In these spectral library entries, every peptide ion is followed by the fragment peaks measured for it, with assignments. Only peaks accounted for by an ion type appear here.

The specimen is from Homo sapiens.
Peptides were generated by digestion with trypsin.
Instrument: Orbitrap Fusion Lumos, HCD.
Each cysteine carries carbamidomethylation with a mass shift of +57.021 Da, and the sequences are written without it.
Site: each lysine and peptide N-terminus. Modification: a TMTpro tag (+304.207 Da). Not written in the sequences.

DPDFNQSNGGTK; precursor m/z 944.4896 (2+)
<pre>
[420.2408] 100 = b1
[1468.7343] 41 = y11
[632.3207] 24 = b3
[867.4843] 22 = y6
[935.9756] 21 = prec-NH3 2+
[666.4100] 20 = y4
[780.4525] 17 = y5
[1256.6555] 17 = y9
[451.3194] 17 = y1
[893.4316] 14 = b5
[935.4822] 11 = prec-H2O 2+
[1021.4907] 11 = b6
[609.3884] 10 = y3
[552.3666] 10 = y2
[1451.7108] 9 = y11-NH3
[305.2137] 9 = tag ion
[1222.5635] 9 = b8
[995.5430] 8 = y7
[1109.5840] 8 = y8
[779.3892] 8 = b4
[978.5178] 6 = y7-NH3
[734.8714] 5 = y11 2+
[1450.7251] 4 = y11-H2O
[1108.5184] 4 = b7
[1336.6106] 4 = b10
</pre>
Confidence in the match: 99%

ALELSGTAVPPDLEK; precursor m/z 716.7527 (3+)
<pre>
[501.7928] 100 = y6 2+
[1002.5773] 64 = y6
[618.3777] 38 = b3
[731.4614] 33 = b4
[1047.5983] 25 = b8
[905.5248] 19 = y5
[453.2664] 16 = y5 2+
[1146.6661] 15 = b9
[451.3197] 14 = y1
[1029.5884] 13 = b8-H2O
[976.5616] 13 = b7
[693.4457] 12 = y3
[818.4933] 11 = b5
[580.3621] 11 = y2
[808.4727] 11 = y4
[489.3352] 10 = b2
[958.5516] 10 = b7-H2O
[875.5150] 8 = b6
[376.2510] 7 = b1
[213.0865] 5 = internal PD
[310.1393] 5 = internal PPD
[552.2655] 4 = internal PPDLE
</pre>
Confidence in the match: 99%

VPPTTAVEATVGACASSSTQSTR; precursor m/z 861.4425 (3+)
<pre>
[1212.5264] 100 = y12
[404.2826] 71 = b1
[1084.4675] 34 = y10
[871.5208] 32 = b6
[853.3998] 27 = y8
[924.4372] 23 = y9
[1155.5045] 21 = y11
[970.5899] 20 = b7
[766.3677] 18 = y7
[1311.5941] 15 = y13
[800.4828] 12 = b5
[782.4749] 11 = b5-H2O
[175.1185] 10 = y1
[567.3129] 10 = internal PPTTAV
[363.1977] 9 = y3
[679.3352] 9 = y6
[592.3034] 8 = y5
[1099.6279] 8 = b8
[699.4362] 7 = b4
[276.1663] 7 = y2
[1412.6423] 7 = y14
</pre>
Confidence in the match: 99%